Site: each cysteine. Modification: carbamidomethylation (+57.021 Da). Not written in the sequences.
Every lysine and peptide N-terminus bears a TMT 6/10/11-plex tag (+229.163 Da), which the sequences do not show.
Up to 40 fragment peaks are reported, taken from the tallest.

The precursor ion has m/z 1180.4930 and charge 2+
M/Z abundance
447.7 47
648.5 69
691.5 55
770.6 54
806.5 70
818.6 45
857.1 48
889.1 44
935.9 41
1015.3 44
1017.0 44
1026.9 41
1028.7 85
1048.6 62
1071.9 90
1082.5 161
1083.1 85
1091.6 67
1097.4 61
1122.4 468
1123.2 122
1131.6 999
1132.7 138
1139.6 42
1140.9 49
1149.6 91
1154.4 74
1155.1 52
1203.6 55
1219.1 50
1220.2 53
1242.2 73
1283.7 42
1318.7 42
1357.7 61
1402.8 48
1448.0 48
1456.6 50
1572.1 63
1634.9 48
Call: ESSDS(+79.97)TNT(+79.97)TIEDEDAK
P(correct): 20%
Not ruled out: ESSDS(+79.97)T(+79.97)NTTIEDEDAK (15%); ESSDST(+79.97)NT(+79.97)TIEDEDAK (10%); ESS(+79.97)DS(+79.97)TNTTIEDEDAK (5%)
The fragments leave the site open.
Assignments for the leading candidate:
mz,ion
648.5,b4
691.5,y4
806.5,y5
818.6,b6-H3PO4
857.1,y12++
1048.6,y7
1131.6,parent-H3PO4++
1149.6,y8
1448.0,y11-H3PO4
1456.6,b11-H3PO4

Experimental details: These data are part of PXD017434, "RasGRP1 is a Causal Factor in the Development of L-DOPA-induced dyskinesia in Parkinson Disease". Sample from Mus musculus. Experimental condition: material: striatum; treatment: L-DOPA; extract: phosphopeptide enrichment (Fe-NTA). Protein cleavage by trypsin. For these measurements the instrument was Orbitrap Fusion and fragmentation was done by CID. Fragment masses are of low resolution, good to about 0.5 m/z.